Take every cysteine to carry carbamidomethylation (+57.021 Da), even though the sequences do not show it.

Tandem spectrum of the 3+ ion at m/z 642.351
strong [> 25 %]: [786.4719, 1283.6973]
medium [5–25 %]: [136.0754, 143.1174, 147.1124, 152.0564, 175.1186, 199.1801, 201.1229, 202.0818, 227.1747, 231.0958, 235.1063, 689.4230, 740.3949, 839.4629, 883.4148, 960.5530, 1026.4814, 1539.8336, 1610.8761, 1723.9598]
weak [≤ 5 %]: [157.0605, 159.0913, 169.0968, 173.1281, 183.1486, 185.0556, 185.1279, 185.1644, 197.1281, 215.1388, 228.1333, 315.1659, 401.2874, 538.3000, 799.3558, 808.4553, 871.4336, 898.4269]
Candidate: SNLAYDIVQLPTGLTGIK plus a sodium ion in place of a proton (+21.982 Da), site not determined
Conf.: good
Other possibilities: nothing close
Protein: Heat shock 70 kDa protein 4 (Hspa4, Q61316)
Location: 85-102
Taxon: Mus musculus
Assignments: 136.0754 immonium Y, 147.1124 y1, 185.0556 b2-NH3, 185.1279 int(LA), 197.1281 int(LT-H2O), 201.1229 y4-NH3++, 202.0818 b2, 215.1388 int(LT), 228.1333 int(NL), 235.1063 int(AY), 315.1659 b3, 689.4230 y7, 786.4719 y8, 799.3558 b7, 898.4269 b8, 1026.4814 b9, 1539.8336 y14, 1610.8761 y15, 1723.9598 y16

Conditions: Source organism: Mus musculus. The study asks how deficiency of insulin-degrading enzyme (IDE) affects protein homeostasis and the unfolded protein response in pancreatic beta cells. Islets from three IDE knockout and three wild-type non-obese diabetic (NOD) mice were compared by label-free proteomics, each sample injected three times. The sample: strain: NOD; material: pancreatic islets. Digestion enzyme: trypsin. The instrument was timsTOF. The peak lists were processed by MaxQuant, which moves fragments of known charge to their 1+ m/z.